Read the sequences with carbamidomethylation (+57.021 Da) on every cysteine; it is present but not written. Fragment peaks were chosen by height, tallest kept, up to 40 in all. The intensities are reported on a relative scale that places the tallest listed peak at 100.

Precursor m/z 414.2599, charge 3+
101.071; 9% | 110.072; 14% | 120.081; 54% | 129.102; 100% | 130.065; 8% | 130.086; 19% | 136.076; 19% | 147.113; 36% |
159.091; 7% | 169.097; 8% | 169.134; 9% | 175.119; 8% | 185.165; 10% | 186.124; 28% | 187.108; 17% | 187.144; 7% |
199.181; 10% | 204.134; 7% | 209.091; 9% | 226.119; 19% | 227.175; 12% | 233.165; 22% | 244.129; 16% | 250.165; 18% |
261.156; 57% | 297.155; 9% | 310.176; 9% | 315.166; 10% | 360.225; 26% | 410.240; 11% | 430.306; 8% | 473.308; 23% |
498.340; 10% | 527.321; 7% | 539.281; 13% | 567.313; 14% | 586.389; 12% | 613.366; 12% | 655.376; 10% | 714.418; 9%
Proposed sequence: LGKEVQLLVNK
How sure: secure
Matched intensity: 49% | Backbone bonds with an ion: 6 of 10 | Residues whose order the peaks leave open: L1-V5
Peak assignments:
Q immonium	101.071
y1-H2O	129.102
y1-NH3	130.086
y1	147.113
y2-NH3	244.129
y2	261.156
internal GKE-H2O	297.155
internal GKE	315.166
y3	360.225
b4-H2O	410.240
y4	473.308
b5	527.321
y5	586.389
b6	655.376

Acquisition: Source organism: Salmo salar. Proteins were digested with trypsin. Run on Q Exactive, fragmented with HCD.